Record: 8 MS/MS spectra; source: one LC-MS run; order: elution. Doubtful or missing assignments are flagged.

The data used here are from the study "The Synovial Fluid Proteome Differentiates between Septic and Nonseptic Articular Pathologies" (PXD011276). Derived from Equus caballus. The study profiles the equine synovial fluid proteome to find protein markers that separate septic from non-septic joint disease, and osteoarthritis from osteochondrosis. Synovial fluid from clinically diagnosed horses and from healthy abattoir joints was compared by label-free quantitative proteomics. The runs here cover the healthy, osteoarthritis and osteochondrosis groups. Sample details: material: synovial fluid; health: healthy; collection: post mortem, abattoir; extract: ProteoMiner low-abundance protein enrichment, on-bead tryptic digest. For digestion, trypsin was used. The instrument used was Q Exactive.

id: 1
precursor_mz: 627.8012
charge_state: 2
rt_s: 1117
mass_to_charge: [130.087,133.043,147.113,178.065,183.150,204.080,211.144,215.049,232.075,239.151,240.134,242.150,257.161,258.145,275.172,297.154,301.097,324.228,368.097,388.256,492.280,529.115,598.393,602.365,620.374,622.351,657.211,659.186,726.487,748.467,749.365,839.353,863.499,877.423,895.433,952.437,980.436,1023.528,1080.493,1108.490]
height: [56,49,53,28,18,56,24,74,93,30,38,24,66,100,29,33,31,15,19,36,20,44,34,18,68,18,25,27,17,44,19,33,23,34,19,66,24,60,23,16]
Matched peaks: y1-NH3 (130.087) | Imm-C(cam) (133.043) | y1 (147.113) | internal PL-CO (183.150) | a2 (204.080) | internal PL (211.144) | b2 (232.075) | internal LQ (242.150) | y2-H2O (257.161) | y2-NH3 (258.145) | y2 (275.172) | internal PLL (324.228) | y3 (388.256) | b4 (529.115) | y5 (598.393) | b5 (657.211) | y6 (726.487) | y7 (863.499) | a8 (952.437) | b8 (980.436) | y8 (1023.528) | a9 (1080.493) | b9 (1108.490)
Candidate peptides:
1. AC[Carbamidomethyl]C[Carbamidomethyl]DKPLLQK and a sodium ion in place of a proton (+21.982 Da), position not fixed by the fragments	0.90

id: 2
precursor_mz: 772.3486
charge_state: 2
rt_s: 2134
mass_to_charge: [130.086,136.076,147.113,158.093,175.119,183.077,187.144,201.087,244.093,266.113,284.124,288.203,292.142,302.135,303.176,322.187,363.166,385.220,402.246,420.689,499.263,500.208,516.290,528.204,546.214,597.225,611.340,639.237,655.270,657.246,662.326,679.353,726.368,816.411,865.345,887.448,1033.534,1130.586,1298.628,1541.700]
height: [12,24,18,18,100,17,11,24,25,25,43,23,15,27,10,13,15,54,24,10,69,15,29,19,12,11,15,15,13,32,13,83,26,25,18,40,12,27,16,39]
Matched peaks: Imm-Y (136.076) | y1-NH3 (158.093) | y1 (175.119) | b3 (244.093) | y2 (288.203) | y3-NH3 (385.220) | y3 (402.246) | y4-NH3 (499.263) | y4 (516.290) | b6-H2O (639.237) | b6 (657.246) | y5-NH3 (662.326) | y5 (679.353) | y6 (816.411) | b8 (865.345) | y7 (887.448)
Candidate peptides:
1. AGDFLEAHYNNLR with an aluminium ion in place of three protons (+23.958 Da) (unlocalised)	0.90

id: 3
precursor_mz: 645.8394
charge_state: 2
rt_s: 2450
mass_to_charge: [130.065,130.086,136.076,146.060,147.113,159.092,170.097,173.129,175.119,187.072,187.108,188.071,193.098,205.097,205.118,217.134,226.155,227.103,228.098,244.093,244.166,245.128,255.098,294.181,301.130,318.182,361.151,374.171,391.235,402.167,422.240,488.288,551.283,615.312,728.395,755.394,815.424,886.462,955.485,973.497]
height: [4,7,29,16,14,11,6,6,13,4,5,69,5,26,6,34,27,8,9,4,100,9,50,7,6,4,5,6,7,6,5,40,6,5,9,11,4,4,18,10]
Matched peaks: Imm-W (159.092) | y1 (205.097) | b2 (226.155) | y2 (318.182) | b7 (615.312) | b8 (728.395) | b9 (815.424) | b10 (886.462) | b11-H2O (955.485) | b11 (973.497)
Candidate peptides:
1. KPGSSGTLSASIW	0.98
Mass error: +2.1 ppm; Backbone bonds with an ion: 7 of 12; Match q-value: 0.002

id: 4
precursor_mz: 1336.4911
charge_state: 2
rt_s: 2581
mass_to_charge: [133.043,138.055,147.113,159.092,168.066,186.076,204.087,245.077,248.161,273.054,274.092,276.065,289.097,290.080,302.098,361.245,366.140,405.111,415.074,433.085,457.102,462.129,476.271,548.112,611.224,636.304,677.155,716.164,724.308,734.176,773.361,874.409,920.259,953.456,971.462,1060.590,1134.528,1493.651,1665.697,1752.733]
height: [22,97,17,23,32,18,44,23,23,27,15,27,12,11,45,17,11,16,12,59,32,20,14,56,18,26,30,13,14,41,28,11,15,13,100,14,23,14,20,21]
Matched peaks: Imm-C(cam) (133.043) | y1 (147.113) | Imm-W (159.092) | internal DE (245.077) | y2 (248.161) | b2 (273.054) | internal C[Carbamidomethyl]D (276.065) | internal C[Carbamidomethyl]Q (289.097) | internal EC[Carbamidomethyl] (290.080) | internal DEG (302.098) | y3 (361.245) | internal EC[Carbamidomethyl]D (405.111) | b3-H2O (415.074) | b3 (433.085) | internal C[Carbamidomethyl]DEG (462.129) | y4 (476.271) | b4 (548.112) | internal PTHC[Carbamidomethyl]D (611.224) | y5 (636.304) | b5 (677.155) | b6-H2O (716.164) | internal PTHC[Carbamidomethyl]DL (724.308) | b6 (734.176) | y6 (773.361) | y7 (874.409) | b7 (920.259) | y8-H2O (953.456) | y8 (971.462) | y9 (1134.528) | y12 (1493.651) | y14 (1665.697) | y15 (1752.733)
Candidate peptides:
1. C[Pyro-carbamidomethyl]EC[Carbamidomethyl]DEGWSGDAC[Carbamidomethyl]QYPTHC[Carbamidomethyl]DLTK	0.75
2. none of these	0.25

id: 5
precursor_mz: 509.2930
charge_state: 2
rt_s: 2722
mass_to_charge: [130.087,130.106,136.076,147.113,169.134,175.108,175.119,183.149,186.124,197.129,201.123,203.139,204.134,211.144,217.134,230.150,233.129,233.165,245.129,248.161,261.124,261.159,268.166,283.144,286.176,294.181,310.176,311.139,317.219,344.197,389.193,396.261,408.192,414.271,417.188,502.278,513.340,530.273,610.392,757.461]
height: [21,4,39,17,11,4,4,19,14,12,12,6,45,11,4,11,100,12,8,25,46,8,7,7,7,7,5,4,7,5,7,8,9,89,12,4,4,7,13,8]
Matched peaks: y1-NH3 (130.087) | Imm-Y (136.076) | y1 (147.113) | internal PV-CO (169.134) | internal PI-CO (183.149) | y2-H2O (186.124) | internal PV (197.129) | y2 (204.134) | internal PI (211.144) | internal FP-CO (217.134) | a2 (233.129) | internal FP (245.129) | b2 (261.124) | internal PIG (268.166) | internal YF-CO (283.144) | internal PVP (294.181) | internal YF (311.139) | y3 (317.219) | internal FPV (344.197) | y4-H2O (396.261) | b3 (408.192) | y4 (414.271) | y5 (513.340) | y6 (610.392) | y7 (757.461)
Candidate peptides:
1. PYFPVPIGK	0.99
Mass error: +1.9 ppm; Backbone bonds with an ion: 7 of 8; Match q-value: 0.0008

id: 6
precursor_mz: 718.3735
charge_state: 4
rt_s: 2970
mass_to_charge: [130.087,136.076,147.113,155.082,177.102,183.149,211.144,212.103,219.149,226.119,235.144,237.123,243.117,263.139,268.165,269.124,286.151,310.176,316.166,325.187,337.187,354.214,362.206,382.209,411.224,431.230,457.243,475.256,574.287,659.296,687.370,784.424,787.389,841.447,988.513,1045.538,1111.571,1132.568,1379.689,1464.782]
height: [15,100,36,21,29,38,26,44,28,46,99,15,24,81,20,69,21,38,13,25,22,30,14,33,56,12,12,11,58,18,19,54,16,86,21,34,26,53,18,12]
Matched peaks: y1-NH3 (130.087) | Imm-Y (136.076) | y1 (147.113) | internal GP (155.082) | internal PL-CO (183.149) | internal PL (211.144) | internal PN (212.103) | internal PQ (226.119) | b6+++ (263.139) | internal GPL (268.165) | internal PNG (269.124) | y2 (310.176) | internal PQV (325.187) | internal KPQ (354.214) | internal PNGI (382.209) | y3 (411.224) | internal GPLY (431.230) | internal PLYT (475.256) | y4 (574.287) | y5 (687.370) | y6 (784.424) | y7 (841.447) | y8 (988.513) | y9 (1045.538) | y10 (1132.568) | b12 (1379.689)
Candidate peptides:
1. [Delta:H(2)C(2)]-HVVC[Carbamidomethyl]HKPQVPNGIFVSGFGPLYTYK	0.85
2. none of these	0.15
Mass error: -3.1 ppm; Backbone bonds with an ion: 12 of 24; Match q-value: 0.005

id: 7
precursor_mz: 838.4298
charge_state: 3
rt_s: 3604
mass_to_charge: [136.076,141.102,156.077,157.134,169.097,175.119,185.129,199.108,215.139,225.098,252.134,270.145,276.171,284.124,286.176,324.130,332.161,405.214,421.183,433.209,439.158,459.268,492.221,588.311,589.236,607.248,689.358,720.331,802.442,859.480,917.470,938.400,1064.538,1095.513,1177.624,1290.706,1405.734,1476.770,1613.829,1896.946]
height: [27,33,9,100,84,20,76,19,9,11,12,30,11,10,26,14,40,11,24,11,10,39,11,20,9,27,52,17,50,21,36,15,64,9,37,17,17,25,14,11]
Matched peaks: Imm-Y (136.076) | internal PA-CO (141.102) | a2 (157.134) | internal PA (169.097) | y1 (175.119) | b2 (185.129) | internal TP (199.108) | internal IT (215.139) | internal TPA-H2O (252.134) | internal TPA (270.145) | internal PAN[Deamidated] (284.124) | b3 (286.176) | internal AN[Deamidated]H (324.130) | internal PAY (332.161) | internal PAN[Deamidated]H (421.183) | internal TPAY (433.209) | internal N[Deamidated]HAD (439.158) | y4 (459.268) | internal PAN[Deamidated]HA (492.221) | y5 (588.311) | internal PAN[Deamidated]HAD (607.248) | y6 (689.358) | y7 (802.442) | y8 (917.470) | y9 (1064.538) | y10 (1177.624) | y11 (1290.706) | y12 (1405.734) | y13 (1476.770) | y14 (1613.829) | y17 (1896.946)
Candidate peptides:
1. AITPAYPAN[Deamidated]HADIIFDITEGNLR	0.85
2. none of these	0.15
Mass error: +3.1 ppm; Backbone bonds with an ion: 15 of 22; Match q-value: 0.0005

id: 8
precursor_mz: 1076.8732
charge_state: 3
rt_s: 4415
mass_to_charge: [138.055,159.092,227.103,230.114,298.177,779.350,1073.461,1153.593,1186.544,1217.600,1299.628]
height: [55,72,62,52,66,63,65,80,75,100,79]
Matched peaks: Imm-W (159.092) | internal PE (227.103) | internal PLS (298.177) | y6 (779.350) | b10 (1073.461) | y10-CH4SO (1153.593) | b11 (1186.544) | y10 (1217.600) | b12 (1299.628)
Candidate peptides:
1. DSLSSHNQFGILPLSWNIPELVNM[Oxidation]GQWK via the M+2 peak	0.40
2. DSLSSHNQFGILPLSWNIPELVNMGQW[Oxidation]K via the M+2 peak	0.15
3. none of these	0.45